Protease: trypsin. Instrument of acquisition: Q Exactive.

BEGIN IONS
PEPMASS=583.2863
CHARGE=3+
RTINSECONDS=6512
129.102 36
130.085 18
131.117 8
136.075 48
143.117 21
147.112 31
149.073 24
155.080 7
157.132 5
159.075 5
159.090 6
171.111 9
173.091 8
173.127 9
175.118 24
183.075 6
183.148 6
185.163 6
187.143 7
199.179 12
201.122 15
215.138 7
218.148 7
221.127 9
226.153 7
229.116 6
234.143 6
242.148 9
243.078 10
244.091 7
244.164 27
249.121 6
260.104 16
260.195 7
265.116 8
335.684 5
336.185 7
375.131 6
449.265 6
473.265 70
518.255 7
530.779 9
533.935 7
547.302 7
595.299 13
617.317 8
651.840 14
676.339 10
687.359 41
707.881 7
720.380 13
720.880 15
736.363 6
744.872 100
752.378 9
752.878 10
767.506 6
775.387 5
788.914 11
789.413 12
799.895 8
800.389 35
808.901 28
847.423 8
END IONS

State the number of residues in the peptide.
Peptide length = 14 residues.

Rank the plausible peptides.
MQDALEDLREIQMR
Confidence: very high

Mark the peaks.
[(175.118, "y1"), (201.122, "DL-28 internal"), (229.116, "DL internal"), (242.148, "IQ internal"), (243.078, "b2-17"), (244.091, "QD internal"), (260.104, "b2"), (375.131, "b3"), (473.265, "y7^2"), (530.779, "y8^2"), (547.302, "y4"), (595.299, "y9^2"), (651.840, "y10^2"), (676.339, "y5"), (687.359, "y11^2"), (736.363, "y12-17^2"), (744.872, "y12^2"), (799.895, "y13-18^2"), (800.389, "y13-17^2"), (808.901, "y13^2")]

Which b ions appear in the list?
b2 and b3.

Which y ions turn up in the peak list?
y1, y4, y5, y7, y8, y9, y10, y11, y12 and y13.

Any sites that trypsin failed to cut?
Count: 1. Location: after R9.